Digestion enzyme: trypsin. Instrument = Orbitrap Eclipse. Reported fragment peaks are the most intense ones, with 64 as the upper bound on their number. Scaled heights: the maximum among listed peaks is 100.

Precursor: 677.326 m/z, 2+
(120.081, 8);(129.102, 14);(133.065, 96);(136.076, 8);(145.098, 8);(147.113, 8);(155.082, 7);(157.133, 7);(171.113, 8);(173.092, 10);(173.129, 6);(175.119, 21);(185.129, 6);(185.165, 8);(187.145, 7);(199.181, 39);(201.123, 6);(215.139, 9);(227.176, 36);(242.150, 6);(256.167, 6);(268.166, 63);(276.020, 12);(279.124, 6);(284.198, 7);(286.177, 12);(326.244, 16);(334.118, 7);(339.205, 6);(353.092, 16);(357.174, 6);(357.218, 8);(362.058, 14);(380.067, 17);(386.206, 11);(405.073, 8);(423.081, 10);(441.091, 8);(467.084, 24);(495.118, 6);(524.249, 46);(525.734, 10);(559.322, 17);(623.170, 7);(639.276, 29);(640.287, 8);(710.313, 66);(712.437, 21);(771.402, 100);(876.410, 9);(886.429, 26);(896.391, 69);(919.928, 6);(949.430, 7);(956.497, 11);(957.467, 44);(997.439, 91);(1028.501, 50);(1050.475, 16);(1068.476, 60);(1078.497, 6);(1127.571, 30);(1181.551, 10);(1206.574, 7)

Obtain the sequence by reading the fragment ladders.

The precursor is at m/z 677.326, its charge is 2+, and its neutral mass is 1352.637 Da.

The y ions, taken from the C-terminus, build up from water plus a proton (19.018):
y1 175.119: +156.101 = R
y? 524.249: +349.130 = possibly W + Y
y? 639.276: +115.027 = D
y? 710.313: +71.037 = A
y? 896.391: +186.078 = W
y? 997.439: +101.048 = T
y? 1068.476: +71.037 = A
y? 1181.551: +113.075 = L/I
Last y -> MH+ (whole peptide): 172.09 = possibly A + T

In the b series, reading runs from the N-terminus and begins at a proton (1.007):
b2 173.092: +172.085 = possibly A + T
b3 286.177: +113.085 = L/I
b4 357.218: +71.041 = A
b? 1050.475: +693.257 = a gap (residues unknown)
Delta (MH+ - H2O - last b): 285.16 = possibly E + R, or V + W

Joining the ladders at b 1050.475 and y 524.249: 220.07 = possibly G + Y
Joining the ladders at b 1050.475 and y 175.119: 129.06 = E

Partial sequence: [172.085 Da]LATWAD[220.07 Da]ER. I and L are not distinguished.

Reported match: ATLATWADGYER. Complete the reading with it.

172.085: AT, 172.085 by calculation
220.07: GY, 220.085 by calculation
The peptide's calculated mass is 1352.636 Da.

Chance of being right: 99%
Explained peaks: 136.08: Imm-Y | 145.10: a2+ | 155.08: b2-H2O+ | 157.13: int LA-CO | 173.09: b2+ | 175.12: y1+ | 185.13: int LA | 187.15: int TL-CO | 215.14: int TL | 268.17: b3-H2O+ | 286.18: b3+ | 339.21: b4-H2O+ | 357.22: b4+ | 524.25: y4+ | 525.73: y9-H2O++ | 639.28: y5+ | 710.31: y6+ | 896.39: y7+ | 997.44: y8+ | 1050.48: b10+ | 1068.48: y9+ | 1181.55: y10+
Likely interfering peptide: LLVAADPDAELAR/2 at m/z 677.37, with 227.18: b2+ | 326.24: b3+ | 559.32: y5+ | 771.40: y7+ | 886.43: y8+ | 957.47: y9+ | 1028.50: y10+ | 1127.57: y11+